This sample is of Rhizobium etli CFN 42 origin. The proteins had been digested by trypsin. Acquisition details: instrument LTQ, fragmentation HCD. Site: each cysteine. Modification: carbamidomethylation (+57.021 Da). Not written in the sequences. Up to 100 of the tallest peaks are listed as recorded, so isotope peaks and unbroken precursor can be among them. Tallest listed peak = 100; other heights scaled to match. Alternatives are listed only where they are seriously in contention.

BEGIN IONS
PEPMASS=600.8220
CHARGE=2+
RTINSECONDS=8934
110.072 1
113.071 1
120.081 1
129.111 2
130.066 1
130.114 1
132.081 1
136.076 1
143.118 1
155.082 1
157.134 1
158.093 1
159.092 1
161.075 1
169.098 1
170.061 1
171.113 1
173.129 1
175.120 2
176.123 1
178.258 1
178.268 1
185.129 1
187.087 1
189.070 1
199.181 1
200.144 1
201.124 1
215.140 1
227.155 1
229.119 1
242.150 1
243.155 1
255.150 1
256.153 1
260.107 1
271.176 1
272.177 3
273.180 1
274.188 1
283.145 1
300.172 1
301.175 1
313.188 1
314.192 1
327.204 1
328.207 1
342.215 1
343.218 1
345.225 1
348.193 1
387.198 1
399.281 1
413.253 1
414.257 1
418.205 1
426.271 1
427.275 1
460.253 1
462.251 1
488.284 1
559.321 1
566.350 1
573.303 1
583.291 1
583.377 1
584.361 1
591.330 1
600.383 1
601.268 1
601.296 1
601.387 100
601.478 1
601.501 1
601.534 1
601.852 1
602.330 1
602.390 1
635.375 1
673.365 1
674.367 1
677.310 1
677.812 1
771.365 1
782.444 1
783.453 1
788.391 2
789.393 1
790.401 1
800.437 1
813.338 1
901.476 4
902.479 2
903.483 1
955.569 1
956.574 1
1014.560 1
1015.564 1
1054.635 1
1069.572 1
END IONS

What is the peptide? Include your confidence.
WLLDNVDGLR
Confidence: 99%

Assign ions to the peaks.
175.120 = y1+; 345.225 = y3+; 460.253 = y4+; 559.321 = y5+; 673.365 = y6+; 788.391 = y7+; 901.476 = y8+; 1014.560 = y9+; 300.172 = b2+; 413.253 = b3+; 158.093 = y1-NH3+; 271.176 = y2-NH3+; 771.365 = y7-NH3+; 272.177 = a2+; 143.118 = internal GL-CO; 171.113 = internal GL; 201.124 = internal LD-CO; 229.119 = internal LD; 159.092 = imm(W); 176.123 = y1+ M+1; 273.180 = a2+ M+1; 301.175 = b2+ M+1; 674.367 = y6+ M+1; 789.393 = y7+ M+1; 790.401 = y7+ M+2; 902.479 = y8+ M+1; 903.483 = y8+ M+2; 1015.564 = y9+ M+1

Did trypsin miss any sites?
The peptide contains none.

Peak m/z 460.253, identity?
What appears at m/z 460.253 is y4+, namely the last 4 residues (DGLR), charge 1+.

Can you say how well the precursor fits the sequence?
Calculation gives m/z 600.8222, hence an error of -0.4 ppm.